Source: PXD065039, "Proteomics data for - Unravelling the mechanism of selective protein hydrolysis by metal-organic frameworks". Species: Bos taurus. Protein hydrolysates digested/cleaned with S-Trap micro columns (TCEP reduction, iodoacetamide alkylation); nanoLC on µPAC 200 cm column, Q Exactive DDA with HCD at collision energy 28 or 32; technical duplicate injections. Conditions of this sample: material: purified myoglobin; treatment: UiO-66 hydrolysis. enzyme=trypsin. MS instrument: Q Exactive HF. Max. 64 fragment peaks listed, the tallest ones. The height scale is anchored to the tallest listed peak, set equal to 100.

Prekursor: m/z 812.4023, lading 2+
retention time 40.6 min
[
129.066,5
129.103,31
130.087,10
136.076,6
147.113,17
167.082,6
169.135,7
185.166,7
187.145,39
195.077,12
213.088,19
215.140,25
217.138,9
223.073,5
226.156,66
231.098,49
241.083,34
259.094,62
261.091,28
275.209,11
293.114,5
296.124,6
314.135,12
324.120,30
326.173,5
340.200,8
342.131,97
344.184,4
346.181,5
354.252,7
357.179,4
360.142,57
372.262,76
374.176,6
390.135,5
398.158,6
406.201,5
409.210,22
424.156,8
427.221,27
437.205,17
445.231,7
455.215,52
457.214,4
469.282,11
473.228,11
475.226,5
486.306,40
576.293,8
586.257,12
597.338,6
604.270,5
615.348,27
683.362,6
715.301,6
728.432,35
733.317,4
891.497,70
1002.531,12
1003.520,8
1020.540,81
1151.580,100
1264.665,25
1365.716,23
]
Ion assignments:
147.113  y1+
275.209  y2+
372.262  y3+
486.306  y4+
615.348  y5+
728.432  y6+
891.497  y7+
1020.540  y8+
1151.580  y9+
576.293  y9++
1264.665  y10+
1365.716  y11+
683.362  y11++
259.094  b2+
360.142  b3+
473.228  b4+
604.270  b5+
733.317  b6+
129.103  y1-H2O+
130.087  y1-NH3+
354.252  y3-H2O+
469.282  y4-NH3+
597.338  y5-H2O+
1002.531  y8-H2O+
1003.520  y8-NH3+
241.083  b2-H2O+
342.131  b3-H2O+
455.215  b4-H2O+
586.257  b5-H2O+
715.301  b6-H2O+
231.098  a2+
445.231  a4+
187.145  internal-TL-CO
215.140  internal-TL
226.156  internal-PK
261.091  internal-ME
293.114  internal-EY
326.173  internal-ETL-H2O
340.200  internal-NPK
344.184  internal-ETL
346.181  internal-TLM
357.179  internal-LEN
374.176  internal-LME
406.201  internal-EYL
424.156  internal-MEY
475.226  internal-ETLM
136.076  imm(Y)
Possible peptides:
1. EETLMEYLENPKK - 99%
Molecular formula: C71H114N16O25S; Intensity explained: 86%; Bond coverage: 11 of 12; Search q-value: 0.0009; Precursor neutral mass: 1622.790 Da; Order taken from the database: none